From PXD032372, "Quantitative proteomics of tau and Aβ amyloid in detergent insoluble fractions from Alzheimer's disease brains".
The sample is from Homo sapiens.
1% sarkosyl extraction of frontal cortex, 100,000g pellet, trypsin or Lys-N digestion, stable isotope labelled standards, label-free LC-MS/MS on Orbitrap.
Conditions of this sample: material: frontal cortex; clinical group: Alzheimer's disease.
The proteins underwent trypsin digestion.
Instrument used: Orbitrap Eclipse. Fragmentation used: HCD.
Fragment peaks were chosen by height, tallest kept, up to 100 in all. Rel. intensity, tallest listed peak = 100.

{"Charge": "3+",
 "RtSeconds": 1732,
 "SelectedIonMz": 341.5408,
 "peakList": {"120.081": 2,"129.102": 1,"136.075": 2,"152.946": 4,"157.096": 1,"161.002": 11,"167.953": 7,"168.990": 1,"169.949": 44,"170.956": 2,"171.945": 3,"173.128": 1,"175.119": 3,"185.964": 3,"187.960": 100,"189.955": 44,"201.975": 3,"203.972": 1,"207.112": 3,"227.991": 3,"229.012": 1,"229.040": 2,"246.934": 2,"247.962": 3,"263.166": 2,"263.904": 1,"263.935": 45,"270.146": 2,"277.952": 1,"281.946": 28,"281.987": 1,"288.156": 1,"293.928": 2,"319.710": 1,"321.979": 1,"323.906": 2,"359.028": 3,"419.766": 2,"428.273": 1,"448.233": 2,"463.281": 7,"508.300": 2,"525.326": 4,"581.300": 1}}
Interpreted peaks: 175.119 is y1 +R | 428.273 is y3 +PR | 525.326 is y4 +P | 263.166 is y4++ | 319.710 is y5++ +L | 419.766 is y7++ +SI | 463.281 is y8++ +S | 508.300 is y4-NH3 | 157.096 is a2
Proposed peptide: PSSILPPRR
Match probability: 75%
Alternative assignments: something else [25%]
Observed mass: 1021.601 Da